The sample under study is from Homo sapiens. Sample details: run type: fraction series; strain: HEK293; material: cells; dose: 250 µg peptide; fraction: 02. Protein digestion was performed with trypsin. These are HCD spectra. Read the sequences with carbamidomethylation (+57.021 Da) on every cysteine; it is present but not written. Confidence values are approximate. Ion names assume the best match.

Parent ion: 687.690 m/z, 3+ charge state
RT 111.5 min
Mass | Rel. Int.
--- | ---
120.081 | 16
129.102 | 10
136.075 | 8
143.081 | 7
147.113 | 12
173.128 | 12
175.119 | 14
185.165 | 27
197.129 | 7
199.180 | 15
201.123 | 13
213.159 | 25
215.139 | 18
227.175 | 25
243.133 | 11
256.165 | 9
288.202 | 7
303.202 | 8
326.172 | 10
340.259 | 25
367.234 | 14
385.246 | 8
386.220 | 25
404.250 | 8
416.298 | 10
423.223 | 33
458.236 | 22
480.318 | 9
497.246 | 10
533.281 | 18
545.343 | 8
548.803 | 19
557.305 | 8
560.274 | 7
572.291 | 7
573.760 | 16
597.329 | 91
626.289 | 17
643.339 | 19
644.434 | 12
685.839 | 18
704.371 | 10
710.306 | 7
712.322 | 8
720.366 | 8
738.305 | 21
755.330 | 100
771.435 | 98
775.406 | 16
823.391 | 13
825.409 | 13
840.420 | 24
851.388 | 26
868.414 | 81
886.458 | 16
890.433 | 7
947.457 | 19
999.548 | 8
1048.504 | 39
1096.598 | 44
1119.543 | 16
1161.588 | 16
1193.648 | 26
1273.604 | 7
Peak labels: {"147.113": "y1", "416.298": "y3", "545.343": "y4", "771.435": "y6", "386.220": "y6++", "886.458": "y7", "999.548": "y8", "1096.598": "y9", "548.803": "y9++", "1193.648": "y10", "597.329": "y10++", "497.246": "b4", "626.289": "b5", "755.330": "b6", "868.414": "b7", "823.391": "b14++", "129.102": "y1-H2O", "738.305": "b6-NH3", "851.388": "b7-NH3", "947.457": "b8-H2O", "1273.604": "b11-NH3", "685.839": "b12-NH3++", "840.420": "a7", "215.139": "internal EL-CO", "243.133": "internal EL", "326.172": "internal PLD", "423.223": "internal PPLD"}
Interpretation: [Carbamyl]-RAPEEELPPLDPEEIRK, firm
Mods: carbamylation on the N-terminus | Molecular formula: C89H145N25O31 | Calculated monoisotopic mass: 2060.0538 Da | Matched intensity: 61% | Bonds covered: 11 of 16 | Precursor neutral mass: 2060.048 Da | Residues whose order the peaks leave open: R1-E4, P12-E13, I15-R16